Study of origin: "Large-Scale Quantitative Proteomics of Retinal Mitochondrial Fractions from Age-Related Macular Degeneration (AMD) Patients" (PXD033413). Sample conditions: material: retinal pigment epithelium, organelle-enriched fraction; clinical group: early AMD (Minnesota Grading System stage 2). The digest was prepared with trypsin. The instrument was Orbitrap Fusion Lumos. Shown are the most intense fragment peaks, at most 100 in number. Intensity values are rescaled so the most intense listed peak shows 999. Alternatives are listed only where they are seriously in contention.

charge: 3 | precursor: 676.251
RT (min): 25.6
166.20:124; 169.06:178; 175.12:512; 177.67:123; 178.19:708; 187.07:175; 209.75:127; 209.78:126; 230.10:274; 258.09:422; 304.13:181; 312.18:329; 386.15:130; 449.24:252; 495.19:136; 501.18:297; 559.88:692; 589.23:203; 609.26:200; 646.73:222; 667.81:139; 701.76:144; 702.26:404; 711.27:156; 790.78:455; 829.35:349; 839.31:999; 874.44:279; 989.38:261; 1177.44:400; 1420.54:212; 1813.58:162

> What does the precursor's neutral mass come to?
2025.731 Da, which is the difference m/z − 1.00728 multiplied by 3.

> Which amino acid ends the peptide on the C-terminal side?
R, arginine.

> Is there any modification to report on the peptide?
Yes. What should be reported: carbamidomethylation on C5, carbamidomethylation on C10 and carbamidomethylation on C13.

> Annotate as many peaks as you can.
175.12 y_1 +R, 312.18 y_2 +H, 449.24 y_3 +H, 609.26 y_4 +C(+57.02), 829.35 y_6 +GY, 989.38 y_7 +C(+57.02), 495.19 y_7^2, 1177.44 y_9 +GM, 589.23 y_9^2, 646.73 y_10^2 +D, 1420.54 y_11 +Q, 790.78 y_12^2 +C(+57.02), 839.31 y_13^2 +P, 559.88 y_13^3, 187.07 b_2 +EG, 701.76 y_11-H2O^2, 702.26 y_11-NH3^2, 169.06 b_2-H2O, 230.10 PC(+57.02)-CO internal, 258.09 PC(+57.02) internal, 386.15 PC(+57.02)Q internal, 501.18 PC(+57.02)QD internal

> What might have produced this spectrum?
EGYPC(+57.02)QDGMC(+57.02)GYC(+57.02)HHR - 99%